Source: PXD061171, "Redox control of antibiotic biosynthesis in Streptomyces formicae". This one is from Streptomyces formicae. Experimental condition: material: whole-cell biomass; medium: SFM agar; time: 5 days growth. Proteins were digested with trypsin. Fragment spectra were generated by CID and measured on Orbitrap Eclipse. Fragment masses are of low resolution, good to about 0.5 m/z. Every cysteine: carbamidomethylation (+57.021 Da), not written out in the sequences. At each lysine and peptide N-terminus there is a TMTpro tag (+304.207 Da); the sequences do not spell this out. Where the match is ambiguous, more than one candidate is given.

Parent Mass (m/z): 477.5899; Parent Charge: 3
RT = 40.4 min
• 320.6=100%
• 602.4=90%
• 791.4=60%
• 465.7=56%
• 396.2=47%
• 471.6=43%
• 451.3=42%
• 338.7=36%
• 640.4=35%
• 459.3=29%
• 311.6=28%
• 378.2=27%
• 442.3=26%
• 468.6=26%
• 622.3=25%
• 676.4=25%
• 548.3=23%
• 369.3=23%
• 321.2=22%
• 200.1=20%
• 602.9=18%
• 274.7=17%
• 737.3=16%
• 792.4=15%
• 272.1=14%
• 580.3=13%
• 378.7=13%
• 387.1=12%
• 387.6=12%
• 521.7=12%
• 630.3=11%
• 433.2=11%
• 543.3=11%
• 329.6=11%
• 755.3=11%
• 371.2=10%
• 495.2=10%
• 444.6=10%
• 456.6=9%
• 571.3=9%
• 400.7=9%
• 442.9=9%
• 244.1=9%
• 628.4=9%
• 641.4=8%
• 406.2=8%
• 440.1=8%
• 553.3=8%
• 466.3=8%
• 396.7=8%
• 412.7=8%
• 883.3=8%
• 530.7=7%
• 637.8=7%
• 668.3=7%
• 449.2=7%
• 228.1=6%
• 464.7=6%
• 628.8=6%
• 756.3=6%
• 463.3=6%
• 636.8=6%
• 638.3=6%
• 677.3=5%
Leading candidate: GDAQDPTAVPR
Confidence: firm, 99%
PTMs: only the fixed ones
Elemental formula: C54[13C]7H100N16[15N]2O21
Calculated monoisotopic mass: 1429.7486 Da
Precursor error: -0.5 ppm
Backbone bonds with an ion: 8 of 10
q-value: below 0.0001
Protein match: Helicase-like (KY5_6034, A0A291QHH6)
Labelled peaks: y6²⁺ (320.6); b5 (791.4); b5²⁺ (396.2); p-H2O³⁺ (471.6); b4²⁺ (338.7); y6 (640.4); b2-H2O (459.3); y7²⁺ (378.2); y4 (442.3); b4 (676.4); b3 (548.3); b5 iso1 (792.4); y2 (272.1); b9²⁺ (580.3); b8-H2O²⁺ (521.7); y5 (543.3); y7 (755.3); y3 (371.2); b7²⁺ (495.2); b6²⁺ (444.6); b9-H2O²⁺ (571.3); y6 iso1 (641.4); y8 (883.3); b8²⁺ (530.7); a2 (449.2); b10²⁺ (628.8); y7 iso1 (756.3); b4 iso1 (677.3)